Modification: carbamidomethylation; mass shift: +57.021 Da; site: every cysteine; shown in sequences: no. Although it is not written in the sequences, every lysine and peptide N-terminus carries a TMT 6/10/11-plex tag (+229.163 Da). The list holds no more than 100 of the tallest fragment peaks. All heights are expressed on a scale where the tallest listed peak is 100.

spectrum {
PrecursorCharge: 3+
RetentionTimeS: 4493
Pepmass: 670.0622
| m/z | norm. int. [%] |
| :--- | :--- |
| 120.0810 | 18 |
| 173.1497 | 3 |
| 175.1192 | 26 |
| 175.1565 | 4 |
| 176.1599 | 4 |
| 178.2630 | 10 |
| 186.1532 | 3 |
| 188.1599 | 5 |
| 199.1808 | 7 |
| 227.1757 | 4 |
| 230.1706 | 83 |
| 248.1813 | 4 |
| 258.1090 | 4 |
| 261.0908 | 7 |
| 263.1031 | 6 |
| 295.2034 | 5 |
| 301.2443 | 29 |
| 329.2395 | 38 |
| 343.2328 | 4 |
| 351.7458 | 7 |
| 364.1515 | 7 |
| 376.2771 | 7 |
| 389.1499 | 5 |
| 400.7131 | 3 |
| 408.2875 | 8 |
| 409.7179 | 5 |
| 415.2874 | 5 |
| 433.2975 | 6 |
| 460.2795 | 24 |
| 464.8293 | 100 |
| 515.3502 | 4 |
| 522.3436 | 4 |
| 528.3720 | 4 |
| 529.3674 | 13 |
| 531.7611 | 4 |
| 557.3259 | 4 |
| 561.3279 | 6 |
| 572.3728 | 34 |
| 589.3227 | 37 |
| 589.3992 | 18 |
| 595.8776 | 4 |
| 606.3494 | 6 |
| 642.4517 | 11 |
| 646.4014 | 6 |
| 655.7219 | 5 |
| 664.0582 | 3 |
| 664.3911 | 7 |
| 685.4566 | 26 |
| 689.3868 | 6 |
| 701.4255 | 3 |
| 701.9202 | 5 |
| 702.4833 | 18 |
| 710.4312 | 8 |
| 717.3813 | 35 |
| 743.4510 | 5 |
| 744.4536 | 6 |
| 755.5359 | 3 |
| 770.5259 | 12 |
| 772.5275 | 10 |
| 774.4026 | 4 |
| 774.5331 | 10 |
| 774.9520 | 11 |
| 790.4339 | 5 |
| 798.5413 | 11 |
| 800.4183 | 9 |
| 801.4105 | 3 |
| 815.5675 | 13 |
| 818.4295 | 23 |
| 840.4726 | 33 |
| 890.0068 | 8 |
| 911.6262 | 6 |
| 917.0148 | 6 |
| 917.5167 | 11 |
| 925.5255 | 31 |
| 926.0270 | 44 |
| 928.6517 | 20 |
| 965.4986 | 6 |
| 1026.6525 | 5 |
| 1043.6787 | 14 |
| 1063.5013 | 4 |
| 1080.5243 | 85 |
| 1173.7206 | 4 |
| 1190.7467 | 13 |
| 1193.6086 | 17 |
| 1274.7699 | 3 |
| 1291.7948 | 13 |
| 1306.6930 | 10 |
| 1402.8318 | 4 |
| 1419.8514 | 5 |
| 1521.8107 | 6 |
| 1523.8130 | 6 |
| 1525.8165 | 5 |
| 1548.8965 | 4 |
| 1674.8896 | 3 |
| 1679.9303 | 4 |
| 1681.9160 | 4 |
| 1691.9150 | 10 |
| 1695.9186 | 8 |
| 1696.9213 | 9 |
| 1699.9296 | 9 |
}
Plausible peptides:
1. VMEQTFDLLIGKR 99%
Elemental formula: C85[13C]8H156N20[15N]2O24S
Error: +2.7 ppm
Matched intensity: 75%
Cleavages seen: 11 of 12
Order not shown by the fragments: G11-K12
Labelled peaks: 120.0810 immonium F | 175.1192 y1 | 199.1808 internal LL-CO | 227.1757 internal LL | 230.1706 intact tag | 258.1090 internal EQ | 261.0908 internal ME | 263.1031 internal FD | 295.2034 y3^2 | 301.2443 a1 | 329.2395 b1 | 343.2328 y4-NH3^2 | 351.7458 y4^2 | 364.1515 internal TFD | 389.1499 internal MEQ | 408.2875 y5^2 | 415.2874 internal GK | 460.2795 b2 | 464.8293 y6^2 | 515.3502 y2-NH3 | 522.3436 y7^2 | 528.3720 internal IGK | 561.3279 a3 | 572.3728 y3-NH3 | 589.3227 b3 | 589.3992 y3 | 595.8776 y8^2 | 646.4014 y9^2 | 664.0582 prec-H2O^3 | 664.3911 prec-NH3^3 | 685.4566 y4-NH3 | 689.3868 a4 | 701.4255 y10-H2O^2 | 701.9202 y10-NH3^2 | 702.4833 y4 | 710.4312 y10^2 | 717.3813 b4 | 774.9520 y11^2 | 790.4339 a5 | 798.5413 y5-NH3 | 800.4183 b5-H2O | 815.5675 y5 | 818.4295 b5 | 840.4726 y12^2 | 911.6262 y6-NH3 | 928.6517 y6 | 965.4986 b6 | 1026.6525 y7-NH3 | 1043.6787 y7 | 1063.5013 b7-NH3 | 1080.5243 b7 | 1173.7206 y8-NH3 | 1190.7467 y8 | 1193.6086 b8 | 1274.7699 y9-NH3 | 1291.7948 y9 | 1306.6930 b9 | 1402.8318 y10-NH3 | 1419.8514 y10 | 1548.8965 y11 | 1679.9303 y12

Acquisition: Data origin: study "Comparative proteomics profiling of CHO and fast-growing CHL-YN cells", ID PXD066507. The material is from Cricetulus griseus. enzyme=trypsin. The peptide ions were fragmented by HCD; the mass spectrometer was Orbitrap Fusion Lumos.